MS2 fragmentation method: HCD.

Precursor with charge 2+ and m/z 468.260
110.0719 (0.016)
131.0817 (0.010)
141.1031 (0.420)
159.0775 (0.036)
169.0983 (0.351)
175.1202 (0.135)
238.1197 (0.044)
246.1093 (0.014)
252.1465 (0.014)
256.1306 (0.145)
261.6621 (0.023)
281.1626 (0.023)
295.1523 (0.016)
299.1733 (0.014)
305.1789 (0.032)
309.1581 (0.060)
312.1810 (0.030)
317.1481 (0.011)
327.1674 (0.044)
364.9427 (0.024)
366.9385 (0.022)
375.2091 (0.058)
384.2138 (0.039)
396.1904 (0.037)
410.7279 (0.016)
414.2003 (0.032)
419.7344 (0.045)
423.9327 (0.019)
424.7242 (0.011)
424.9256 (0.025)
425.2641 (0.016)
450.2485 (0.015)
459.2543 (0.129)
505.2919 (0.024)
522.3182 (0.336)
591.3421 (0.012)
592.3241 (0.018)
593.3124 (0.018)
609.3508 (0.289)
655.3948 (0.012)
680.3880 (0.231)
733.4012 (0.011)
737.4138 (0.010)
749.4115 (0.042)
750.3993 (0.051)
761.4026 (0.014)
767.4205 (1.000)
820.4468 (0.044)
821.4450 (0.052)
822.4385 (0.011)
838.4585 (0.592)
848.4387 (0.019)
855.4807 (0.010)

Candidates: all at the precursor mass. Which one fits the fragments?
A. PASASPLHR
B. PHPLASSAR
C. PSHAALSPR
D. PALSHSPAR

Select A (PASASPLHR).

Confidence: almost certain, 99%
Matched peaks:
110.07 → imm. H
131.08 → int. AS-CO
141.10 → a2
159.08 → int. AS
169.10 → b2
175.12 → y1
238.12 → b3-H2O
246.11 → int. SAS
256.13 → b3
261.66 → y4 2+
295.15 → y2-NH3
299.17 → a4
305.18 → y5 2+
309.16 → b4-H2O
312.18 → y2
317.15 → int. ASAS
327.17 → b4
375.21 → y7-H2O 2+
384.21 → y7 2+
396.19 → b5-H2O
410.73 → y8-H2O 2+
414.20 → b5
419.73 → y8 2+
425.26 → y3
459.25 → parent-H2O 2+
505.29 → y4-NH3
522.32 → y4
591.34 → y5-H2O
592.32 → y5-NH3
609.35 → y5
680.39 → y6
733.40 → a8
749.41 → y7-H2O
750.40 → y7-NH3
761.40 → b8
767.42 → y7
820.45 → y8-H2O
838.46 → y8